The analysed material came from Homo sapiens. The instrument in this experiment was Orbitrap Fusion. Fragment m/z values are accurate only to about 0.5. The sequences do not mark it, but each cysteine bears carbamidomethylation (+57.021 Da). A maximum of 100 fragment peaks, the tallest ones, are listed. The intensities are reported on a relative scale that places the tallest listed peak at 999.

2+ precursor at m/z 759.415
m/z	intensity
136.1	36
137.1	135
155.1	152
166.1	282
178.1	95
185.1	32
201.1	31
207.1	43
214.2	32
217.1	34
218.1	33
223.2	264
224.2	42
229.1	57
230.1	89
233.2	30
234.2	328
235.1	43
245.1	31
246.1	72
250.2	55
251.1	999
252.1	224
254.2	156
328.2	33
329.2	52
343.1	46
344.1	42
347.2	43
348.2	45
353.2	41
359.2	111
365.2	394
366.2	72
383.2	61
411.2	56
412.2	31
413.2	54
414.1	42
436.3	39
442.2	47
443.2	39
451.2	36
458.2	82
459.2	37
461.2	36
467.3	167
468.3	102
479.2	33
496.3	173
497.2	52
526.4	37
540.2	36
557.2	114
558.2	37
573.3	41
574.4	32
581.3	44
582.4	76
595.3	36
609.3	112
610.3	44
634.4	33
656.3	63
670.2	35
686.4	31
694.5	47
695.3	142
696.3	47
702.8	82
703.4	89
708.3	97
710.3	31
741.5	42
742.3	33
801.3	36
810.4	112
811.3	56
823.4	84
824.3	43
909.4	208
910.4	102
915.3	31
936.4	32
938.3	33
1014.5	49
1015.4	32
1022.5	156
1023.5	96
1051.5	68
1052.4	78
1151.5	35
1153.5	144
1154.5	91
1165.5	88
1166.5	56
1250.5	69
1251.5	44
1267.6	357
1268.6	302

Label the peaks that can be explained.
y1 +K(+8) = 155.1; y2 +V = 254.2; y3 +V = 353.2; y4 +N = 467.3; y5 +D = 582.4; y6 +L = 695.3; y7 +D = 810.4; y8 +V = 909.4; y9 +I = 1022.5; y10 +M = 1153.5; y11 +N = 1267.6; y12^2+ +H = 702.8; b2 +LH = 251.1; b3 +N = 365.2; b4 +M = 496.3; b5 +I = 609.3; b6 +V = 708.3; b7 +D = 823.4; b8 +L = 936.4; b9 +D = 1051.5; b10 +N = 1165.5; y1-H2O = 137.1; b2-H2O = 233.2; b3-H2O = 347.2; b4-NH3 = 479.2; a2 = 223.2; a5 = 581.3; b3 13C = 366.2; b4 13C = 497.2; b5 13C = 610.3; y6 13C = 696.3; y7 13C = 811.3; b7 13C = 824.3; y8 13C = 910.4; y9 13C = 1023.5; y10 13C = 1154.5; b10 13C = 1166.5; y11 13C = 1268.6

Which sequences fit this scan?
LHNMIVDLDNVVK(+8)
Chance of being right: 99%

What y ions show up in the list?
y1, y2, y3, y4, y5, y6, y7, y8, y9, y10, y11 and y12.

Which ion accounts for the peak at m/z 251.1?
You are looking at b2 at m/z 251.1, which corresponds to the first 2 residues (LH), charge 1+.

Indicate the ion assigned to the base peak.
The signal at m/z 251.1 is annotated b2: the first 2 residues (LH), charge 1+.

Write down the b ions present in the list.
b2, b3, b4, b5, b6, b7, b8, b9 and b10.